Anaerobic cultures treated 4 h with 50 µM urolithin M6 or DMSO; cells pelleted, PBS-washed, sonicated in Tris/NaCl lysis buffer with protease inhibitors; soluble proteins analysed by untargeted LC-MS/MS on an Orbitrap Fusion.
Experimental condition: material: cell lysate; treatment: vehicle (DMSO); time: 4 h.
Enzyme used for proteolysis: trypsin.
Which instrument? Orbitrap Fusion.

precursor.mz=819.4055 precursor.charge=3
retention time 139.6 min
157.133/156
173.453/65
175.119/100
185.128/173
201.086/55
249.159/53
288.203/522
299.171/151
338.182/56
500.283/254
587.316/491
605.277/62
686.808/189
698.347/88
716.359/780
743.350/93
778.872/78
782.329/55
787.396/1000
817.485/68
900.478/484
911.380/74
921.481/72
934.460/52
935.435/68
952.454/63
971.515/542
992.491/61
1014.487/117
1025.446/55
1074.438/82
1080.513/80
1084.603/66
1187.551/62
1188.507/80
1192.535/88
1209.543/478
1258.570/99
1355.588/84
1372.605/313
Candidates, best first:
1. ALNPYTQYEEYIALAESPDIR (confidence 50%)
2. ALNPYTQYEEYIALAESPDLR (confidence 50%)
Leucine and isoleucine cannot be told apart here.
Neutral mass: 2455.195 Da
Matched peaks under the best match: a2+ (157.133), y1+ (175.119), b2+ (185.128), internal-AE (201.086), y2+ (288.203), b3+ (299.171), y4+ (500.283), y5+ (587.316), y6-H2O+ (698.347), y6+ (716.359), y7+ (787.396), y8+ (900.478), y9+ (971.515), y10+ (1084.603), b10+ (1209.543), b11-NH3+ (1355.588), b11+ (1372.605)